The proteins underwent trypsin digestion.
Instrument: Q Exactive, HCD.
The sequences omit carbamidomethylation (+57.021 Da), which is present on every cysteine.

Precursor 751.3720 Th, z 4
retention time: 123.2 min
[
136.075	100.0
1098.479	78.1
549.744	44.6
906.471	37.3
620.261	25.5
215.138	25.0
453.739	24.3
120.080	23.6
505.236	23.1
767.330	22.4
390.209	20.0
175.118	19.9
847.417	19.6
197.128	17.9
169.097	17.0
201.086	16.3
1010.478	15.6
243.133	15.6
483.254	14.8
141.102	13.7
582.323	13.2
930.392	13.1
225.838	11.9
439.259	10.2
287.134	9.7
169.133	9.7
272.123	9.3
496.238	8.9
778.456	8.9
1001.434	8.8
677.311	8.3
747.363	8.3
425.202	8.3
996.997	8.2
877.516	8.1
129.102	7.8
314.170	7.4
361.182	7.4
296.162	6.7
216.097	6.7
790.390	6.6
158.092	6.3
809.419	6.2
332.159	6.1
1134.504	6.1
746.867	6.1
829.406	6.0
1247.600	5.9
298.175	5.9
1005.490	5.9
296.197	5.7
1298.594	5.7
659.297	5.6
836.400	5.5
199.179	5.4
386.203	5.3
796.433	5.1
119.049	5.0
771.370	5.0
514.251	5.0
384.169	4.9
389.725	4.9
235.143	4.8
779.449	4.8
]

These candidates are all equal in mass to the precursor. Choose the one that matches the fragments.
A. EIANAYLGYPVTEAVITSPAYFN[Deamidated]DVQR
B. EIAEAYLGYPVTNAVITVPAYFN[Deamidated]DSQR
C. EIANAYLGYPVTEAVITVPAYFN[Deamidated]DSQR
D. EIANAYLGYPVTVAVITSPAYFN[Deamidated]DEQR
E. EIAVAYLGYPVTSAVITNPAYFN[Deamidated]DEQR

Pick B, EIAEAYLGYPVTNAVITVPAYFN[Deamidated]DSQR. A count of matched b and y ions gives 4 for A, 19 for B, 13 for C, 3 for D and 3 for E.

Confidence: 99%
Ions assigned:
120.080	immonium F
136.075	immonium Y
141.102	internal-PA-CO
158.092	y1-NH3+
169.097	internal-PA
169.133	internal-PV-CO
175.118	y1+
197.128	internal-PV
201.086	internal-AE
215.138	a2+
216.097	internal-TN
243.133	b2+
272.123	internal-AEA
287.134	internal-TNA
296.162	b3-H2O+
298.175	internal-PVT
314.170	b3+
332.159	internal-PAY
384.169	y6++
386.203	internal-VTNA
390.209	y3+
425.202	b4-H2O+
483.254	internal-PVTNA
496.238	b5-H2O+
505.236	y4+
514.251	b5+
549.744	y9++
582.323	internal-PVTNAV
620.261	y5+
659.297	b6-H2O+
677.311	b6+
746.867	parent-H2O++++
747.363	y13-NH3++
767.330	y6+
790.390	b7+
829.406	b8-H2O+
847.417	b8+
930.392	y7+
996.997	y18++
1001.434	y8+
1010.478	b9+
1098.479	y9+
1298.594	y11+